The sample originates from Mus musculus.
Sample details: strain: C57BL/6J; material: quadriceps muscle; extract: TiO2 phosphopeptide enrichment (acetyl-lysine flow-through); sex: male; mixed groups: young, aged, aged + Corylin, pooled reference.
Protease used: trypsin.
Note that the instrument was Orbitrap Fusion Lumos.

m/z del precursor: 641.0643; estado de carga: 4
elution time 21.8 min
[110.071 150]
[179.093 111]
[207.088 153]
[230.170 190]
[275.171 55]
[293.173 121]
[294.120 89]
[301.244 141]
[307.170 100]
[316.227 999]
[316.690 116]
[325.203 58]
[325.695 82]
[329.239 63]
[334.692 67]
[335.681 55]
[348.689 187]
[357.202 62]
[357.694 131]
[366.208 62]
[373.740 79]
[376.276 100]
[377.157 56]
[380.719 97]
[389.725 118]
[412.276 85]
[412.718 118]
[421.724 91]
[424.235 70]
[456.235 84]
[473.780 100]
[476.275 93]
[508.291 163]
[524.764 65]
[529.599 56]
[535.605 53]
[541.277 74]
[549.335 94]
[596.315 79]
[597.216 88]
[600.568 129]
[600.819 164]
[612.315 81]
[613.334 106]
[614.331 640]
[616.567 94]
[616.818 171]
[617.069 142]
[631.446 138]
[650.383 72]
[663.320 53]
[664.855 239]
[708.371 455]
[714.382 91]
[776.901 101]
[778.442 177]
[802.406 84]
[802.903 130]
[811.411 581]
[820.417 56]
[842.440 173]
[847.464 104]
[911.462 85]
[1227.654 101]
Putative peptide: [TMT6plex]-VM[Oxidation]HTQC[Methylthio]HSTPDSAEDVRK[TMT6plex]
Probability: 0.99
Other candidates: nothing close
Modified residues: a TMT 6/10/11-plex tag on the N-terminus, oxidation on M2, methylthio (MMTS) blocking on C6 and a TMT 6/10/11-plex tag on K18
Molecular formula: C99[13C]8H175N29[15N]2O35S3
Mass error: +1.7 ppm
Taxon: Mus musculus
Measured neutral mass: 2560.228 Da
Residues the ladder does not order: C6-S12, A13-E14, V16-R17
Explained peaks: y1 = 376.276, y3 = 631.446, y3^2+ = 316.227, y4^2+ = 373.740, y6^2+ = 473.780, b1 = 329.239, b2 = 476.275, b3 = 613.334, b3^2+ = 307.170, b4 = 714.382, b4^2+ = 357.694, b5 = 842.440, b5^2+ = 421.724, y7-18^2+ = 508.291, y9-18 = 1227.654, y9-18^2+ = 614.331, y10-18^2+ = 664.855, y11-18^2+ = 708.371, y12-18^2+ = 776.901, b2-64 = 412.276, b3-64 = 549.335, b4-64 = 650.383, b4-18^2+ = 348.689, b5-64 = 778.442, b5-18^2+ = 412.718, a1 = 301.244, H immonium = 110.071, whole tag = 230.170